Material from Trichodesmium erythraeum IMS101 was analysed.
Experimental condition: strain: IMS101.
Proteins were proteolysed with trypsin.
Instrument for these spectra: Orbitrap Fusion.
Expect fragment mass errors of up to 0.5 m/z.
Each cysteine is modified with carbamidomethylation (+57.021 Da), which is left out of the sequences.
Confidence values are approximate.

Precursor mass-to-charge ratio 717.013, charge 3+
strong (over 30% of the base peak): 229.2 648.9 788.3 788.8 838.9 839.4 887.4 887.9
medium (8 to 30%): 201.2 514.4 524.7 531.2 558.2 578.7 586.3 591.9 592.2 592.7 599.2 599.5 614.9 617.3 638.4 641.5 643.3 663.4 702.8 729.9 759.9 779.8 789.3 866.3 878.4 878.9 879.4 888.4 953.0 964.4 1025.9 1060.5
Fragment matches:
* 866.3 = y10
* 1060.5 = y12 +PP
* 531.2 = y12^2
* 702.8 = y15^2 +TSR
* 759.9 = y16^2 +N
* 788.3 = y17^2 +G
* 838.9 = y18^2 +T
* 592.2 = y19^3 +P
* 1025.9 = y21^2 +EF
* 229.2 = b2 +VE
* 617.3 = y7-18
* 201.2 = a2
* 878.4 = b18-18^2 or y19-18^2
* 887.4 = y19^2 or b18^2
Possible peptides: {"VEFPTGNTSRPPSSGTTGGGSR": 0.90}
PTMs: none
Protein match: DUF928 domain-containing protein (Tery_4586, Q10W12)
Position in protein: 42-63
Termini: one end was not made by the enzyme
Residues the ladder does not order: T8-R10, S13-R22